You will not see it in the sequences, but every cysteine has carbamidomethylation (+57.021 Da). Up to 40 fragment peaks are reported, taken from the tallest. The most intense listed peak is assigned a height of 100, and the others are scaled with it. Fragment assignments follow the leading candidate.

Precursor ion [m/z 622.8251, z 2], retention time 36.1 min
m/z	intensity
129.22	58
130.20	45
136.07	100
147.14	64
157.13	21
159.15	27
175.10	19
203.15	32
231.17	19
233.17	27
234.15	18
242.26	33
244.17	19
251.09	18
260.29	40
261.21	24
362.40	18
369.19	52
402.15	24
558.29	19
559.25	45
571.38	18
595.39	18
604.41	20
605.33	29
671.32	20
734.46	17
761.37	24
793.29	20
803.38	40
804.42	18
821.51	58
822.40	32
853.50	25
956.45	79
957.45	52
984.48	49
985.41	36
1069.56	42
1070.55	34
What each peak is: imm. Y 136.07, y_1 147.14, b_7 821.51, a_1 129.22, b_8 984.48, b_7-H2O 803.38, y_2 260.29, b_8 iso1 985.41, y_2-H2O 242.26, b_7 iso1 822.40, b_5 571.38, b_6 734.46
Peptide call: RPPGYYSYLK picked at isotope +1
Probability correct: 0.90
Modifications: none
Explained intensity: 40%
Backbone bonds with an ion: 5 of 9
Residues the ladder does not order: R1-Y5

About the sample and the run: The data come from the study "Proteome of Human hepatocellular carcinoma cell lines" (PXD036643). organism=Homo sapiens. Sample details: run type: fraction series; strain: HCCLM3; material: cultured cells; health: hepatocellular carcinoma; medium: DMEM with 10% fetal bovine serum; extract: whole-cell lysate tryptic peptides, high-pH reversed-phase fractionated; fraction: 6. Proteolysis was carried out with trypsin. Mass spectrometer: Q Exactive HF. Fragmentation method: HCD. The fragment scans are low resolution (about ±0.5 m/z).